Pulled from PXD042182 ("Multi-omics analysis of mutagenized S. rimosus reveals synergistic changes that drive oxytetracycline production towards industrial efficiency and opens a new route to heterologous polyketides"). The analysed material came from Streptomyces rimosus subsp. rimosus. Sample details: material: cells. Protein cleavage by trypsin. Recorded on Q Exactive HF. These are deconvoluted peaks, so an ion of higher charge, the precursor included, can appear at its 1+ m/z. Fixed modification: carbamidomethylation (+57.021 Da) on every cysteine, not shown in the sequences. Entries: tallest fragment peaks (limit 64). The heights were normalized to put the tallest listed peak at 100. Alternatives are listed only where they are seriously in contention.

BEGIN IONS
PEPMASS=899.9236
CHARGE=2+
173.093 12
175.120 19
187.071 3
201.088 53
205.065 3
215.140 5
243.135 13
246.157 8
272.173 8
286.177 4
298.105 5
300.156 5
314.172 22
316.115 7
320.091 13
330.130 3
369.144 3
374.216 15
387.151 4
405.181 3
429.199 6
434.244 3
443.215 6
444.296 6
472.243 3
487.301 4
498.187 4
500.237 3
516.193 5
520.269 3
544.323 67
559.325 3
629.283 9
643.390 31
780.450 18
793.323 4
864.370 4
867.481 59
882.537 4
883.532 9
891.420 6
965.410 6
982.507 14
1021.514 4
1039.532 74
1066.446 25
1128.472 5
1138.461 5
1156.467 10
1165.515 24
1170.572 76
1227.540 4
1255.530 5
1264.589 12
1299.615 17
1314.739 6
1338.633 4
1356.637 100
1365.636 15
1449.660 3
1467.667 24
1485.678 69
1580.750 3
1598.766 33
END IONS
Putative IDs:
#1 AEIEGEMGDSHVGLQAR (prob. 99%)
PTMs: none
Chemical formula: C73H119N23O28S
Calculated mass: 1797.8316 Da
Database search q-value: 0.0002
From protein: Protein RecA (recA, A0ABY3YXJ4)
Location: 153-169
Neutral mass: 1797.833 Da
Order not fixed by the main ion series: A1-E2
Ion assignments: a2 at 173.093, y1 at 175.120, internal EG at 187.071, b2 at 201.088, internal EI-CO at 215.140, internal EI at 243.135, y2 at 246.157, a3 at 286.177, internal EGE-H2O at 298.105, internal IEG at 300.156, b3 at 314.172, internal EGE at 316.115, y3 at 374.216, internal EIEG at 429.199, y8^2 at 434.244, b4 at 443.215, a5 at 472.243, y4 at 487.301, b5 at 500.237, y10^2 at 520.269, y5 at 544.323, b6 at 629.283, y6 at 643.390, y7 at 780.450, y8 at 867.481, precursor-NH3^2 at 891.420, y9 at 982.507, y10-H2O at 1021.514, y10 at 1039.532, a11 at 1128.472, b11-H2O at 1138.461, b11 at 1156.467, y11 at 1170.572, a12 at 1227.540, b12 at 1255.530, y12 at 1299.615, y13-H2O at 1338.633, y13 at 1356.637, y14-H2O at 1467.667, y14 at 1485.678, y15-H2O at 1580.750, y15 at 1598.766